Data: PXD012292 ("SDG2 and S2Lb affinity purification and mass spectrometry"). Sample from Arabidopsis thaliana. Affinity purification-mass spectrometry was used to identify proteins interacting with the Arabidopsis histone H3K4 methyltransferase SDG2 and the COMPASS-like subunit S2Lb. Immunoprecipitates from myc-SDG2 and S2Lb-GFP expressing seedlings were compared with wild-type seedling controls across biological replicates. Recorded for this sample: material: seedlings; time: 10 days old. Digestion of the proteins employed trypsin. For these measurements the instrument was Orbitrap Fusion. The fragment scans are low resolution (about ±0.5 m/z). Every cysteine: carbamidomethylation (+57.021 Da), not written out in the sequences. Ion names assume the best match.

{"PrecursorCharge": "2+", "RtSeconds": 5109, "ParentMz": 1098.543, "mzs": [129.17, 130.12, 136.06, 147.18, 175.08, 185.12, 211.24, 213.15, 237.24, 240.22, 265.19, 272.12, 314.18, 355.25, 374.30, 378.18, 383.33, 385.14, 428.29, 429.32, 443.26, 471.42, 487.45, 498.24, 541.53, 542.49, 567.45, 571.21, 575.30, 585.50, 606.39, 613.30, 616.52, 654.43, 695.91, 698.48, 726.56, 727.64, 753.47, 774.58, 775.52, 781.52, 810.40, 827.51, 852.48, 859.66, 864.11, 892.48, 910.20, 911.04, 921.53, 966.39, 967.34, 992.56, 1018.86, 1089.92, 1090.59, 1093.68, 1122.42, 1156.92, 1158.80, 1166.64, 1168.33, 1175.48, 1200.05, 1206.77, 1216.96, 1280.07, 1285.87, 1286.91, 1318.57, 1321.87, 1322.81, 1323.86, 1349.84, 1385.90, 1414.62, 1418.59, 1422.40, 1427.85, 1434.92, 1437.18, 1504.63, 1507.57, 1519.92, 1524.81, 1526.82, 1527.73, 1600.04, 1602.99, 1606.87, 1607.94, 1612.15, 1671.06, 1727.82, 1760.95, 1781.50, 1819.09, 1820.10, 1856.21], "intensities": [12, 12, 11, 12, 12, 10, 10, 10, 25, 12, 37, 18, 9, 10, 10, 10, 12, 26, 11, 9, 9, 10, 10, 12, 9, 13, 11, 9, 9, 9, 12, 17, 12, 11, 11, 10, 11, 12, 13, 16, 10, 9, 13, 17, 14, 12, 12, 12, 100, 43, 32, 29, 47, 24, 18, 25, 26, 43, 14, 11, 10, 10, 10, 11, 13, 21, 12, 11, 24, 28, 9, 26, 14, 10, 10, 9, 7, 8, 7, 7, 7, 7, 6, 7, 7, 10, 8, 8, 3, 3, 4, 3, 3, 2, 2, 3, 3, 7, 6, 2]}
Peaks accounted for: 147.18 -> y1 +K, 374.30 -> y3 +NL, 616.52 -> y5 +NQ, 774.58 -> y7 +SA, 921.53 -> y8 +F, 992.56 -> y9 +A, 1093.68 -> y10 +T, 1206.77 -> y11 +L, 1321.87 -> y12 +D, 1434.92 -> y13 +I, 1606.87 -> y15 +GD, 1819.09 -> y17 +PD, 910.20 -> y17++, 265.19 -> b2 +TY, 378.18 -> b3 +L, 129.17 -> y1-H2O, 237.24 -> a2, 1089.92 -> p-H2O++, 136.06 -> immonium Y, 1322.81 -> y12 M+1, 1607.94 -> y15 M+1, 1820.10 -> y17 M+1
Ranking:
* TYLPDGDIDLTAFSANQNLK (99%)
PTMs: none
Chemical formula: C97H150N24O34
Calculated mass: 2195.0746 Da
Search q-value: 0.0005
Measured neutral mass: 2195.071 Da
Residues the ladder does not order: T1-Y2, P4-D5, G6-D7, S14-A15, N16-Q17, N18-L19